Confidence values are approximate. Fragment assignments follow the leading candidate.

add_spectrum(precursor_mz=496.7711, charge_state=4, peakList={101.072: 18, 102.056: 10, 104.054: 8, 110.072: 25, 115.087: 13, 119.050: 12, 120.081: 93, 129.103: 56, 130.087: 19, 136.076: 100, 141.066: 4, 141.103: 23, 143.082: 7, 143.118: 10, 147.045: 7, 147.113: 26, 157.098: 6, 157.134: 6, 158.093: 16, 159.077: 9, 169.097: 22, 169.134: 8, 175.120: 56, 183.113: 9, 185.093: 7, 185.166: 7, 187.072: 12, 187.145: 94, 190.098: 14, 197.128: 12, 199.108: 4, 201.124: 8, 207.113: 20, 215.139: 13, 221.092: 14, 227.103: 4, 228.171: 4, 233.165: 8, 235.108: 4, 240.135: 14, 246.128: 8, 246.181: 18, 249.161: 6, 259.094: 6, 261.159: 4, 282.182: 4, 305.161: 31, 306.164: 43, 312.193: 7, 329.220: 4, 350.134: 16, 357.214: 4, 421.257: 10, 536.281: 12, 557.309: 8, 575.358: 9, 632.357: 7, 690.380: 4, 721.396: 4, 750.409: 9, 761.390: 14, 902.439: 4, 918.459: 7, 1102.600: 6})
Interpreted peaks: 147.113 (y1) | 246.181 (y2) | 632.357 (y5) | 1102.600 (y9) | 215.139 (b2) | 312.193 (b3) | 129.103 (y1-H2O) | 130.087 (y1-NH3) | 228.171 (y2-H2O) | 357.214 (y3-H2O) | 197.128 (b2-H2O) | 187.145 (a2) | 102.056 (E immonium)
Peptide matches:
1) TLPAAAEEVKENVKEEVK - 90%
Modifications: none; Calculated mass: 1983.0524 Da; Precursor error: +1.4 ppm; Intensity explained: 26%; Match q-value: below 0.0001; From protein: Mitochondrial pyruvate carrier (NCU03155, Q7SEX6); Residues: 143-160; Neutral mass: 1983.055 Da; Residues whose order the peaks leave open: T1-L2, A4-V9, K10-V13, K14-E16

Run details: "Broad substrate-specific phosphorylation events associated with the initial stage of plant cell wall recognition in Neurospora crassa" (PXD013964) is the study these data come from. The sample was taken from Neurospora crassa. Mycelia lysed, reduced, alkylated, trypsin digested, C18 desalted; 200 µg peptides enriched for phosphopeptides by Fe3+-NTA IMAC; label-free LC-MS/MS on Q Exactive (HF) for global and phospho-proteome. Recorded for this sample: strain: FGSC 2489; genotype: wild type; medium: Vogel's salts, pre-grown on 2% sucrose; treatment: D-galacturonic acid + L-rhamnose; dose: 1 mM each; time: 2 minute. The peptides result from digestion with trypsin.